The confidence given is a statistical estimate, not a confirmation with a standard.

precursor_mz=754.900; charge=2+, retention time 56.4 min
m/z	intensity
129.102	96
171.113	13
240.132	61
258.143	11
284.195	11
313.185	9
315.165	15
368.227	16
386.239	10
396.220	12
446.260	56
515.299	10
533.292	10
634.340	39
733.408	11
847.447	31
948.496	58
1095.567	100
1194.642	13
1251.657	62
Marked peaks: 129.102 y1-H2O, 240.132 b2-H2O, 258.143 b2, 315.165 b3, 396.220 b4-H2O, 446.260 y4, 533.292 y5, 634.340 y6, 733.408 y7, 847.447 y8, 948.496 y9, 1095.567 y10, 1194.642 y11, 1251.657 y12
Candidate: EKGVFTNVTSPTTK, probability 0.99
Mods: none | Formula: C66H109N17O23 | Monoisotopic mass: 1507.7882 Da | Share of listed intensity explained: 89% | Backbone bonds with an ion: 9 of 13 | Neutral mass: 1507.785 Da | Residues the ladder does not order: E1-K2, P11-K14

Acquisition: The sample originates from Chlamydomonas reinhardtii. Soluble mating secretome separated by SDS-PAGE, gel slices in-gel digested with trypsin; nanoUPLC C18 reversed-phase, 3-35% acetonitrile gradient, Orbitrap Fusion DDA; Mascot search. Conditions of this sample: material: soluble secretome of mating gametes; extract: SDS-PAGE gel slice, tryptic digest. The proteins had been digested by trypsin. For these measurements the instrument was Orbitrap Fusion.